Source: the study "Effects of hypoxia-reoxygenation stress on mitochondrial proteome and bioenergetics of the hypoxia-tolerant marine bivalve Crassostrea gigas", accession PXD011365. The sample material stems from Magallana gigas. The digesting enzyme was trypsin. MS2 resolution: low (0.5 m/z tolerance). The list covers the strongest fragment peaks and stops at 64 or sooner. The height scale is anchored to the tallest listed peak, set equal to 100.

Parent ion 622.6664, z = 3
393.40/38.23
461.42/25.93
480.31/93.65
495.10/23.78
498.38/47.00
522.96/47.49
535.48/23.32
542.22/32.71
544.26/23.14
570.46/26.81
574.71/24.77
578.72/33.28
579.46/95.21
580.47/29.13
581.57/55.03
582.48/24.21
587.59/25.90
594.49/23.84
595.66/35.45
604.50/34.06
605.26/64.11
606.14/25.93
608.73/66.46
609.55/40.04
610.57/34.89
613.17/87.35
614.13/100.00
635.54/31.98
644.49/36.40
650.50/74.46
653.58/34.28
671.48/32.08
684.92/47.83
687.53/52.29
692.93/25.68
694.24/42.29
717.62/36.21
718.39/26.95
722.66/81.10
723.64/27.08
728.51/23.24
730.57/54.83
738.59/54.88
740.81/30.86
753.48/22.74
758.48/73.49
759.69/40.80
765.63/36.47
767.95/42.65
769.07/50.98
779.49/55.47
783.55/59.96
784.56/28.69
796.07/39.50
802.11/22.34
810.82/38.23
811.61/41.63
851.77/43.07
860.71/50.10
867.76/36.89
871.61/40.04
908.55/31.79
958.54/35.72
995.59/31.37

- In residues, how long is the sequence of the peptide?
  Its length is 17 residues.

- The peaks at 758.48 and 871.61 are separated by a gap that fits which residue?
  The match is leucine or isoleucine (L/I): gap 113.13, residue mass 113.08.

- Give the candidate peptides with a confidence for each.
    LKQEATSISEEAVSFVK - confident, 99%

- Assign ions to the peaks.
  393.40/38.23 y3
461.42/25.93 unassigned
480.31/93.65 y4
495.10/23.78 unassigned
498.38/47.00 y9^2
522.96/47.49 unassigned
535.48/23.32 b10-18^2
542.22/32.71 unassigned
544.26/23.14 b10^2
570.46/26.81 b5
574.71/24.77 unassigned
578.72/33.28 unassigned
579.46/95.21 y5
580.47/29.13 y5 M+1
581.57/55.03 unassigned
582.48/24.21 unassigned
587.59/25.90 unassigned
594.49/23.84 unassigned
595.66/35.45 unassigned
604.50/34.06 unassigned
605.26/64.11 unassigned
606.14/25.93 unassigned
608.73/66.46 unassigned
609.55/40.04 unassigned
610.57/34.89 unassigned
613.17/87.35 unassigned
614.13/100.00 unassigned
635.54/31.98 unassigned
644.49/36.40 b12^2
650.50/74.46 y6
653.58/34.28 unassigned
671.48/32.08 b6
684.92/47.83 unassigned
687.53/52.29 unassigned
692.93/25.68 unassigned
694.24/42.29 unassigned
717.62/36.21 unassigned
718.39/26.95 unassigned
722.66/81.10 unassigned
723.64/27.08 unassigned
728.51/23.24 b14-18^2
730.57/54.83 unassigned
738.59/54.88 unassigned
740.81/30.86 unassigned
753.48/22.74 unassigned
758.48/73.49 b7
759.69/40.80 unassigned
765.63/36.47 unassigned
767.95/42.65 unassigned
769.07/50.98 unassigned
779.49/55.47 y7
783.55/59.96 unassigned
784.56/28.69 unassigned
796.07/39.50 unassigned
802.11/22.34 b15-18^2
810.82/38.23 unassigned
811.61/41.63 unassigned
851.77/43.07 unassigned
860.71/50.10 b16^2
867.76/36.89 unassigned
871.61/40.04 b8
908.55/31.79 y8
958.54/35.72 b9
995.59/31.37 y9